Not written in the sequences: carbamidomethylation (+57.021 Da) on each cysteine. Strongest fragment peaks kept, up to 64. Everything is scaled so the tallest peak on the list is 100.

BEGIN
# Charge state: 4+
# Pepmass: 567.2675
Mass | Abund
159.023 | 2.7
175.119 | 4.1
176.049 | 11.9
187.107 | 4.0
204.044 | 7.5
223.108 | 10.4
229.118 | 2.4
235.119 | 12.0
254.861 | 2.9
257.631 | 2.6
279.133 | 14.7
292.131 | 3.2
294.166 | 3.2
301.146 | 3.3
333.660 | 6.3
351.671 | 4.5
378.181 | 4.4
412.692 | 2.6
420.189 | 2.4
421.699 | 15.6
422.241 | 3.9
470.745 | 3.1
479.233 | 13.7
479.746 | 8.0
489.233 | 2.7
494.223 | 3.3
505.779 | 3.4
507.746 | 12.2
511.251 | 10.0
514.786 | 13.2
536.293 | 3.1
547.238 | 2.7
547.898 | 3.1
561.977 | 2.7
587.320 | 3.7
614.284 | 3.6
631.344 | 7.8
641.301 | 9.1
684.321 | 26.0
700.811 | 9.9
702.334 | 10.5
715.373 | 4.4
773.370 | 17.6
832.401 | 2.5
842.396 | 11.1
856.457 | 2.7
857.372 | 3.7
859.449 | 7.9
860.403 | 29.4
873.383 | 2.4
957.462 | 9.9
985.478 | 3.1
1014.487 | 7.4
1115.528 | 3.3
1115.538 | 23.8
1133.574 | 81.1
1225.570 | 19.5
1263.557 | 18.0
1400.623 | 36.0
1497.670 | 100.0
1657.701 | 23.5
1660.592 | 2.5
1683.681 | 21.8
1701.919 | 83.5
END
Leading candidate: RHYGSTASYQTGPSADHTTTK 98%
Molecular formula: C95H144N30O35; Theoretical neutral mass: 2265.0410 Da; Intensity explained: 25%; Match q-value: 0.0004; Precursor neutral mass: 2265.041 Da; Order not shown by the fragments: R1-H2, Y9-Q10, P13-D16, H17-K21
Identified fragments: 229.118 (b3++) | 257.631 (b4++) | 294.166 (b2) | 301.146 (b5++) | 351.671 (b6++) | 378.181 (b7-H2O++) | 421.699 (b8-H2O++) | 479.233 (y9++) | 507.746 (y10++) | 587.320 (y5) | 684.321 (b6-H2O) | 702.334 (b6) | 773.370 (b7) | 842.396 (b8-H2O) | 860.403 (b8) | 957.462 (y9) | 1014.487 (y10) | 1115.528 (y11) | 1225.570 (y12-H2O)

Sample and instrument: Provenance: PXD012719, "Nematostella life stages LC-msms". The material is from Nematostella vectensis. Digestion enzyme: trypsin. The instrument was Q Exactive. Fragment peaks have been charge-reduced to 1+ wherever their charge could be determined.